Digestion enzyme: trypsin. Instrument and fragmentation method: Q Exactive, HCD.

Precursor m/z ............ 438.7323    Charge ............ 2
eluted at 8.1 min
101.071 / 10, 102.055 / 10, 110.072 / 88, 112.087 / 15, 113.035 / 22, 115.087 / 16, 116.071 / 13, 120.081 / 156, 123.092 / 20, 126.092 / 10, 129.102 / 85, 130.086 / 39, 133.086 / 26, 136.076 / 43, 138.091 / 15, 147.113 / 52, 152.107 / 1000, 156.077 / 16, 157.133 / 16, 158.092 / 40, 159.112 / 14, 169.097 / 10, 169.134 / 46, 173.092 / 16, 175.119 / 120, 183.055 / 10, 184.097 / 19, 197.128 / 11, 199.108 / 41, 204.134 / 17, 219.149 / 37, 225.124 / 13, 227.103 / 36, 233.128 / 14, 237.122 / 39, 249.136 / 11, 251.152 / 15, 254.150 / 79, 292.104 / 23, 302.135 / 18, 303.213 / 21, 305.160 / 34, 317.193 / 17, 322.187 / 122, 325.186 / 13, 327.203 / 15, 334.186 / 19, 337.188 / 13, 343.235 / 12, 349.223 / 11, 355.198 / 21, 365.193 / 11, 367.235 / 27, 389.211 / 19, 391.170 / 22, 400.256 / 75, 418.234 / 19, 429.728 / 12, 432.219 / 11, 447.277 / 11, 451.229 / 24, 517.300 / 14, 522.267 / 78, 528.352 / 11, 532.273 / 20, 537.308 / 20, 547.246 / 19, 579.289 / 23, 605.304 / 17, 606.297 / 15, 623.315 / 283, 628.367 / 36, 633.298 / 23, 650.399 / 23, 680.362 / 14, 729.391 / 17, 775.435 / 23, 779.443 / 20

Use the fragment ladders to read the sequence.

In neutral form, the 2+ precursor at m/z 438.7323 has a mass of 875.450 Da.

y series | from C-terminus | start H2O + H+ (19.018):
y1 175.119: +156.101 = R
y2 322.187: +147.068 = F
y3 451.229: +129.042 = E
y4 522.267: +71.038 = A
y5 623.315: +101.048 = T
Last y ion to MH+: 253.14 = a gap, perhaps P + R

b series | from N-terminus | start H+ (1.007):
b2 254.150: +253.143 = a gap, perhaps P + R
b3 355.198: +101.048 = T

So far the sequence reads (253.143 Da)TAEFR, with masses in place of the unread parts.

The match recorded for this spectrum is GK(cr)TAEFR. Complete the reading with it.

253.143: GK(cr), 253.143 by calculation
The peptide's calculated mass is 875.450 Da.

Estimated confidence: confident
Fragment matches: 175.12: y1, 322.19: y2, 451.23: y3, 522.27: y4, 623.32: y5, 254.15: b2, 355.20: b3, 158.09: y1-NH3, 305.16: y2-NH3, 605.30: y5-H2O, 237.12: b2-NH3, 337.19: b3-H2O, 327.20: a3, 429.73: p-H2O²⁺, 302.14: internal TAE, 102.06: immonium E, 112.09: immonium R-NH3, 120.08: immonium F